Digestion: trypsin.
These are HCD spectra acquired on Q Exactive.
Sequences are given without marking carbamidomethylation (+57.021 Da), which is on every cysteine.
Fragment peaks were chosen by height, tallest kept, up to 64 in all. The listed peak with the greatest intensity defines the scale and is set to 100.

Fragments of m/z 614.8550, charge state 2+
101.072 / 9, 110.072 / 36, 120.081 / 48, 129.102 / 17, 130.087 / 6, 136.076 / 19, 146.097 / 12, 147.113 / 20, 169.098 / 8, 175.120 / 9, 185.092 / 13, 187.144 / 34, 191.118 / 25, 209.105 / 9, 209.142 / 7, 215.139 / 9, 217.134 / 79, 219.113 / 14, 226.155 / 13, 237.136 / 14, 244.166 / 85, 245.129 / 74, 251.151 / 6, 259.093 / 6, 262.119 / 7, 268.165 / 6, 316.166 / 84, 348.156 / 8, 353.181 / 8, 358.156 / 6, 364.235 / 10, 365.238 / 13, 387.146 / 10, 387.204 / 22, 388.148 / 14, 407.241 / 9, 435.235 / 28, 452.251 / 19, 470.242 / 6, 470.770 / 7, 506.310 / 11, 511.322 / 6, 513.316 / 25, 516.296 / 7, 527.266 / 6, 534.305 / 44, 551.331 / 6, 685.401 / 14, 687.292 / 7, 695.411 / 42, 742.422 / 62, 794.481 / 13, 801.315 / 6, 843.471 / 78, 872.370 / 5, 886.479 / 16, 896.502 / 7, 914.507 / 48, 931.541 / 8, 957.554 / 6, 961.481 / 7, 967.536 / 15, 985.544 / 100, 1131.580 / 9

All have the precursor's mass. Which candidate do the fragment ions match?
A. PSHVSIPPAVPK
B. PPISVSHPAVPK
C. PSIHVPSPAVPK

Answer: C (PSIHVPSPAVPK). The b and y ions that match come to 6 for A, 5 for B and 11 for C.

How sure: confident, 99%
Peak annotations:
* 110.072 = imm(H)
* 129.102 = y1-18
* 130.087 = y1-17
* 147.113 = y1
* 185.092 = b2
* 226.155 = y2-18
* 244.166 = y2
* 268.165 = internal PAV
* 353.181 = internal PSPA
* 407.241 = a4
* 435.235 = b4
* 452.251 = internal PSPAV
* 506.310 = a5
* 511.322 = y5
* 516.296 = b5-18
* 534.305 = b5
* 695.411 = y7
* 794.481 = y8
* 886.479 = b9
* 914.507 = y9-17
* 931.541 = y9
* 957.554 = a10
* 967.536 = b10-18
* 985.544 = b10